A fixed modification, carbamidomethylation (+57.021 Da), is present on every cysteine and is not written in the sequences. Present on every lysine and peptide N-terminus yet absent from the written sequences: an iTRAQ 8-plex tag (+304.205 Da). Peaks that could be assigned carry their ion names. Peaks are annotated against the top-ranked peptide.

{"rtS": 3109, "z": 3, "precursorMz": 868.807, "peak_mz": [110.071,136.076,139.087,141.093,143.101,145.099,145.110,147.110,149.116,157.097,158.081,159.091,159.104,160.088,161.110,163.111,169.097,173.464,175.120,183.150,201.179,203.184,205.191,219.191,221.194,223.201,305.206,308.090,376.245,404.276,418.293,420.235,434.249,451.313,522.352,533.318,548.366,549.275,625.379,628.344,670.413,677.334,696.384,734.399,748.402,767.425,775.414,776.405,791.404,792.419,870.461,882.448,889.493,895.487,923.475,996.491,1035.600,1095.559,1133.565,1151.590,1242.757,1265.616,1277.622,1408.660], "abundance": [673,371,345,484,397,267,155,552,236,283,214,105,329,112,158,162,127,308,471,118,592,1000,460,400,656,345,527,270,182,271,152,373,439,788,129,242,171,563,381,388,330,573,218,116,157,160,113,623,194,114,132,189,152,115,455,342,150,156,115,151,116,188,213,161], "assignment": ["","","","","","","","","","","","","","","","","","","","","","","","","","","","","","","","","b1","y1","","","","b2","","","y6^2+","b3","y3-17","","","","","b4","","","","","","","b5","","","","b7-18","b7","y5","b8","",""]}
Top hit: EDQVFPMNPPKFDK
Estimated probability: 0.99
Runners-up: n/a
Modified residues: only the fixed ones
Formula: C98[13C]21H186N27[15N]3O32S
Monoisotopic mass: 2603.4186 Da
Bond coverage: 9 of 13
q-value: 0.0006
Precursor neutral mass: 2603.399 Da

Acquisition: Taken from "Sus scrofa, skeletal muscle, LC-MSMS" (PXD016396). Sample: Sus scrofa domesticus. Conditions of this sample: run type: fraction series; strain: Duroc x Landrace x Large White crossbred; material: longissimus dorsi skeletal muscle; multiplexed diets: control (1.31% lysine), lysine deficiency (0.83% lysine), lysine rescue, pooled reference; fraction: 14. The protease here was trypsin. Instrument: Orbitrap Fusion; fragmentation: HCD.